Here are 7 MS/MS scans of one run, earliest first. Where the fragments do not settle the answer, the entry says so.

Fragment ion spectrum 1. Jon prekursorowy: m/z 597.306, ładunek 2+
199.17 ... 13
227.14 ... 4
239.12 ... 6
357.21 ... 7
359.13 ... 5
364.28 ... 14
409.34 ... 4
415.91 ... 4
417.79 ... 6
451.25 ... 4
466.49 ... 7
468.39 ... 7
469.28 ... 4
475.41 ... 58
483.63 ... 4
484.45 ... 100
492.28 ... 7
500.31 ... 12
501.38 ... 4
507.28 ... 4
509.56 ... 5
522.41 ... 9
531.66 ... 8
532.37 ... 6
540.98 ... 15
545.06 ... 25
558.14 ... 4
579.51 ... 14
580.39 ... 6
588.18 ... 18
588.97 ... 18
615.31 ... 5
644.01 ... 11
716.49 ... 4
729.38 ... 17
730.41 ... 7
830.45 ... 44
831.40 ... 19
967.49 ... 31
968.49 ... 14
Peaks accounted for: {"484.45": "y8++", "475.41": "y8-H2O++", "830.45": "y7", "967.49": "y8", "831.40": "y7 M+1", "588.18": "prec-H2O++", "729.38": "y6", "540.98": "y9++", "364.28": "b3", "579.51": "b5", "968.49": "y8 M+1", "199.17": "a2", "500.31": "y4", "730.41": "y6 M+1", "580.39": "b5 M+1", "615.31": "y5", "227.14": "b2", "415.91": "y7++", "501.38": "y4 M+1"}
Peptide matches:
#1 IIHTNDTHSR [confident]
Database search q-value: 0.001; Measured neutral mass: 1192.597 Da

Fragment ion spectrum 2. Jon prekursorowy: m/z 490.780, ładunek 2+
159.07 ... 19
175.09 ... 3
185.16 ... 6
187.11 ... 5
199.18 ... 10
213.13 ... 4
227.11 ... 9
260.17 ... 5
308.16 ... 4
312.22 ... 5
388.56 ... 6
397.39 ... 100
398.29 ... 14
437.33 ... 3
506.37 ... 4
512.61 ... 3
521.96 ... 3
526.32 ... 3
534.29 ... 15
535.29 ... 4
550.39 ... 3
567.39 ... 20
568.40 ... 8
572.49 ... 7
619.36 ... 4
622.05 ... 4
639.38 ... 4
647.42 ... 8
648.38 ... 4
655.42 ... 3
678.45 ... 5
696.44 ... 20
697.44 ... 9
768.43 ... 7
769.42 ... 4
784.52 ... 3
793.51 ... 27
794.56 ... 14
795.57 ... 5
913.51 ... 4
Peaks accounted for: {"768.43": "y6", "185.16": "a2", "312.22": "y2", "769.42": "y6 M+1", "639.38": "y5", "213.13": "b2", "175.09": "y1", "437.33": "b4-H2O"}
Peptide matches:
#1 VLELVDHR [probable]
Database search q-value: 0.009; Measured neutral mass: 979.545 Da

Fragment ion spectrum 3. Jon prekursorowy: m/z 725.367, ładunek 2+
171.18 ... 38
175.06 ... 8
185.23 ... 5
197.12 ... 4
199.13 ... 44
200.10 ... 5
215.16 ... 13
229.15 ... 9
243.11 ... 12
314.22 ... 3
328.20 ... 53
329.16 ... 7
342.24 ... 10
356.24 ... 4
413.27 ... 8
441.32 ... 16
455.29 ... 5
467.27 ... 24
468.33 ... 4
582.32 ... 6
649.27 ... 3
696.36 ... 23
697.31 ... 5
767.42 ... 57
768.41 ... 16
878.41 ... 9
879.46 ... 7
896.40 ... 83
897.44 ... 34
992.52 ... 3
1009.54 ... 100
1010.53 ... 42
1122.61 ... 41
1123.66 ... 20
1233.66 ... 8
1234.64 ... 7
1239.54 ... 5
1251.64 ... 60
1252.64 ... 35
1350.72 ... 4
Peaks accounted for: {"1009.54": "y8", "896.40": "y7", "1251.64": "y10", "767.42": "y6", "328.20": "b3", "199.13": "b2", "1010.53": "y8 M+1", "1122.61": "y9", "171.18": "a2", "1252.64": "y10 M+1", "897.44": "y7 M+1", "467.27": "y3", "696.36": "y5", "1123.66": "y9 M+1", "768.41": "y6 M+1", "441.32": "b4", "878.41": "y7-H2O", "175.06": "y1", "1233.66": "y10-H2O", "413.27": "a4", "582.32": "y4", "697.31": "y5 M+1", "1350.72": "y11", "468.33": "y3 M+1", "992.52": "y8-NH3"}
Peptide matches:
#1 VVEILEANDYER [confident]
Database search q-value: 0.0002; Measured neutral mass: 1448.719 Da

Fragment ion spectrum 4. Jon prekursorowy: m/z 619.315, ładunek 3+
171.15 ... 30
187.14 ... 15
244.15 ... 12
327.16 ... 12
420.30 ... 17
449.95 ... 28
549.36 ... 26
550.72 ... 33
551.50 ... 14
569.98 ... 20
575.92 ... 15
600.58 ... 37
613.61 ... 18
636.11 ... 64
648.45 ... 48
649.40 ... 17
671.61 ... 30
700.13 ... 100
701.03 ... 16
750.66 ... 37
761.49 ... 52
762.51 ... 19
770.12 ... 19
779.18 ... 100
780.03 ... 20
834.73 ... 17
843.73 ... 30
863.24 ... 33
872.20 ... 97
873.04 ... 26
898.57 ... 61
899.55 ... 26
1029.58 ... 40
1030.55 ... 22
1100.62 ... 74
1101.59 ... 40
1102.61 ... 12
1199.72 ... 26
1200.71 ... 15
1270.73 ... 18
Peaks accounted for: {"779.18": "y16++", "700.13": "y14++", "872.20": "y18++", "1100.62": "y10", "636.11": "y12++", "898.57": "y8", "761.49": "y7", "648.45": "y6", "1101.59": "y10 M+1", "1029.58": "y9", "600.58": "y11++", "750.66": "y15++", "550.72": "y10++", "671.61": "y13++", "843.73": "y17++", "171.15": "b2", "449.95": "y8++", "899.55": "y8 M+1", "549.36": "y5", "1199.72": "y11", "1030.55": "y9 M+1", "770.12": "y16-H2O++", "613.61": "prec-H2O+++", "1270.73": "y12", "834.73": "y17-H2O++", "420.30": "y4", "649.40": "y6 M+1", "1200.71": "y11 M+1"}
Peptide matches:
#1 LGEGTGAAVAMHLVESSAR [confident]
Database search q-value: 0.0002; Measured neutral mass: 1854.923 Da

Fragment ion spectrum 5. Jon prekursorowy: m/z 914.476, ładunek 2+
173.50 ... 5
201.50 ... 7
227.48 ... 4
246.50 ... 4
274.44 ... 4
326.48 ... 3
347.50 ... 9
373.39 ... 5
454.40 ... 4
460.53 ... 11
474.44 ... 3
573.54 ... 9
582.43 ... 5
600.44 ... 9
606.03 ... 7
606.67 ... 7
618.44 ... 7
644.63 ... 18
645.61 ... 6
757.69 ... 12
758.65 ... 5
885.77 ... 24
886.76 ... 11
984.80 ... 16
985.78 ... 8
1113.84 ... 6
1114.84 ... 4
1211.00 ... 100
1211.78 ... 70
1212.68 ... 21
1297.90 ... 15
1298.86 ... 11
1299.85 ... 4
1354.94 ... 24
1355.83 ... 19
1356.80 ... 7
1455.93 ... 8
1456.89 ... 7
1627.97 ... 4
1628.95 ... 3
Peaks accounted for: {"1211.00": "y11", "1354.94": "y13", "885.77": "y8", "1355.83": "y13 M+1", "644.63": "y6", "984.80": "y9", "1297.90": "y12", "757.69": "y7", "886.76": "y8 M+1", "1298.86": "y12 M+1", "460.53": "y4", "573.54": "y5", "600.44": "b7-H2O", "347.50": "y3", "985.78": "y9 M+1", "1455.93": "y14", "618.44": "b7", "606.03": "y11++", "1456.89": "y14 M+1", "1113.84": "y10", "645.61": "y6 M+1", "373.39": "b4", "758.65": "y7 M+1", "1114.84": "y10 M+1", "246.50": "y2", "1627.97": "y16", "474.44": "b5", "1628.95": "y16 M+1"}
Peptide matches:
#1 AEGDTGSPEVQIALLTAR [confident]
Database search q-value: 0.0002; Measured neutral mass: 1826.937 Da

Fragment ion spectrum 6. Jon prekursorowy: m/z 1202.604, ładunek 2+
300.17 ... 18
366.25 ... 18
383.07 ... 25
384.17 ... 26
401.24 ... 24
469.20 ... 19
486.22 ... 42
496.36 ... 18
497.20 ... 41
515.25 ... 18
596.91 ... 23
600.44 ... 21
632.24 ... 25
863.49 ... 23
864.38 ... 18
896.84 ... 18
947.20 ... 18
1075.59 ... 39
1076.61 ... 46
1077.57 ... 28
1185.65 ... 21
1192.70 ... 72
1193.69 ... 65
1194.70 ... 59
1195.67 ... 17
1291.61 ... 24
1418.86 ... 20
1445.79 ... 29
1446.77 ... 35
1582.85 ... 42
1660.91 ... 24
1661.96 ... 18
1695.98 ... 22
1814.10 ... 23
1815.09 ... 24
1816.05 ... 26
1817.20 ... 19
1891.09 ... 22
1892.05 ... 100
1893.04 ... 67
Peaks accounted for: {"486.22": "a6", "497.20": "b6-NH3", "1075.59": "y10", "384.17": "b5-NH3", "383.07": "b5-H2O", "401.24": "b5", "863.49": "y8", "1891.09": "y17", "600.44": "y5-H2O", "1418.86": "y13", "496.36": "b6-H2O"}
Peptide matches:
#1 ANASGIPVLYQTNPDGMGLATWK [possible]
Measured neutral mass: 2403.193 Da

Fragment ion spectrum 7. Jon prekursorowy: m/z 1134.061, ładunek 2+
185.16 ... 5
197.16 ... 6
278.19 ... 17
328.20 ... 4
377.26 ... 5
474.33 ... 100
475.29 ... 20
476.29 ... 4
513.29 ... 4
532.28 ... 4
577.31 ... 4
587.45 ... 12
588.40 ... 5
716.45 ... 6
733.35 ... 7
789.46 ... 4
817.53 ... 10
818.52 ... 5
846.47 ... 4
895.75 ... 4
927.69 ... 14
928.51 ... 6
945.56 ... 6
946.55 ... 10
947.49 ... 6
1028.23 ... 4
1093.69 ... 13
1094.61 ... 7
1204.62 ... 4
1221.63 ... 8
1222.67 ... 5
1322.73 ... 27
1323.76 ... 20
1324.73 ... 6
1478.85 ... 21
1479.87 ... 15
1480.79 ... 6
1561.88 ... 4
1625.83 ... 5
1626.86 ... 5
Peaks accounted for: {"474.33": "y4", "1322.73": "y11", "1478.85": "y13", "1323.76": "y11 M+1", "475.29": "y4 M+1", "278.19": "y2", "1479.87": "y13 M+1", "927.69": "y16++", "1093.69": "y9", "587.45": "y5", "817.53": "y7", "946.55": "y8", "1221.63": "y10", "1094.61": "y9 M+1", "945.56": "b10", "947.49": "y8 M+1", "716.45": "y6", "1625.83": "y14", "1222.67": "y10 M+1", "1626.86": "y14 M+1", "185.16": "a2", "377.26": "y3", "588.40": "y5 M+1", "1028.23": "y19++", "789.46": "b8", "1204.62": "y10-NH3", "846.47": "b9"}
Peptide matches:
#1 VISGGPMM[+15.9949]GVTQFETEIPVMK [likely]
#2 VISGGPM[+15.9949]MGVTQFETEIPVMK [unlikely]
Measured neutral mass: 2266.107 Da

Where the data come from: Conditions of this sample: organism: enrichment culture (Acetobacterium wieringae and Comamonas sp.); material: cells; medium: H2/bicarbonate minimal medium; treatment: no isoprene; time: 10 days. The digest was prepared with trypsin. Instrument: Orbitrap Fusion Lumos (fragmentation by HCD). Fragments were measured at unit resolution, so match them within 0.5 m/z.